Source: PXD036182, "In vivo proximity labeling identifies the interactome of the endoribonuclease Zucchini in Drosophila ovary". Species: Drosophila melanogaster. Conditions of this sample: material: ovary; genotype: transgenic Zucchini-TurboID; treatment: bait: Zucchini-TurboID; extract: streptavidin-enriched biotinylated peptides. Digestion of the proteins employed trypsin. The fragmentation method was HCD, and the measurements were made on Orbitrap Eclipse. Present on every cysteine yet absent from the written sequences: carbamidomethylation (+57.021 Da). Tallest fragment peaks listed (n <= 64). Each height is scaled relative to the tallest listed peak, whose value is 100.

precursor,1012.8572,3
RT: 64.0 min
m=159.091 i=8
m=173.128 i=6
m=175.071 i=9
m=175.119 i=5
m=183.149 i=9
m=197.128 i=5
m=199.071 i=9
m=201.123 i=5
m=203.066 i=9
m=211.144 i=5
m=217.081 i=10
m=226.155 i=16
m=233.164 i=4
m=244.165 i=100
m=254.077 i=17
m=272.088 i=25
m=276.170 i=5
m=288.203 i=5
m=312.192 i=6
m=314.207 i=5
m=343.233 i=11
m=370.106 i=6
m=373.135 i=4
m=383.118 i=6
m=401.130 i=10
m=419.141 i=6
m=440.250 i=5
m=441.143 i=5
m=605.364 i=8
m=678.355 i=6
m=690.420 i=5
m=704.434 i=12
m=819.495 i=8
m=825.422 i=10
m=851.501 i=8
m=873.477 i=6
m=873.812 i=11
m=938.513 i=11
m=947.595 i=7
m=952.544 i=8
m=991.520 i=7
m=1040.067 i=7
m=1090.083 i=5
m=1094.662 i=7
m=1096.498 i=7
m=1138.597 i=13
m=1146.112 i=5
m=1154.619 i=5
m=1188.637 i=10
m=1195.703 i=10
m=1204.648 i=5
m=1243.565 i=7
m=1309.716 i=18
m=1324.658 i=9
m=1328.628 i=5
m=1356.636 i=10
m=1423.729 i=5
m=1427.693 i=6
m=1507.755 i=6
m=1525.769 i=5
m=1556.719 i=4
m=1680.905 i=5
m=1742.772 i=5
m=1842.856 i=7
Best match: DSSEPLTQTHFIAEGEVTFKSLLYVPK
Chance of being right: 0.99
PTMs: none
Chemical formula: C139H214N32O44
Error: +0.2 ppm
Matched intensity: 62%
Bonds covered: 16 of 26
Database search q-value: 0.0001
From protein: Heat shock protein 83 (Gp93, Q9VAY2)
Protein's organism: Drosophila melanogaster
Observed mass: 3035.550 Da
Fragment matches:
  244.165 y2
  343.233 y3
  819.495 y7
  947.595 y8
  1094.662 y9
  1195.703 y10
  1680.905 y15
  1090.083 y19^2
  1204.648 y21^2
  1309.716 y23^2
  203.066 b2
  419.141 b4
  1096.498 b10
  1243.565 b11
  1356.636 b12
  1427.693 b13
  1556.719 b14
  1742.772 b16
  226.155 y2-18
  272.088 b3-18
  401.130 b4-18
  175.071 a2
  173.128 internal VT-28
  183.149 internal PL-28
  197.128 internal VP
  199.071 internal SE-18
  201.123 internal VT
  211.144 internal PL
  217.081 internal SE
  276.170 internal FK
  312.192 internal PLT
  314.207 internal SLL
  440.250 internal PLTQ
  678.355 internal PLTQTH